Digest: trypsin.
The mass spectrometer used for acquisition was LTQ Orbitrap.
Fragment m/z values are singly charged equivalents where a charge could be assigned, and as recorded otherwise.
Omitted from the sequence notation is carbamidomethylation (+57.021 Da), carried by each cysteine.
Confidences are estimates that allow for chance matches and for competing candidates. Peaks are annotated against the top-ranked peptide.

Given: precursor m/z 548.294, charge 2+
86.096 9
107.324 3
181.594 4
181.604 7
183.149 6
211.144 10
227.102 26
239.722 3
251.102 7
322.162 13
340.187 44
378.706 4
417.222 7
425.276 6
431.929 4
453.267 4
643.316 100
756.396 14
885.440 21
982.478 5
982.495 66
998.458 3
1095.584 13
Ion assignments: y4 417.222; y6 +PE 643.316; y6++ 322.162; y7 +L 756.396; y7++ 378.706; y8 +E 885.440; y9 +P 982.495; b2 +LP 211.144; b3 +E 340.187; b4 +L 453.267; a2 183.149; a4 425.276; precursor 1095.584; internal PE 227.102; immonium L/I 86.096
Leading candidate: LPELPEGANR (0.99)
Modified residues: none
Formula: C47H78N14O16
Calculated mass: 1094.5720 Da
Species: Treponema denticola
Residues whose order the peaks leave open: P5-E6, G7-R10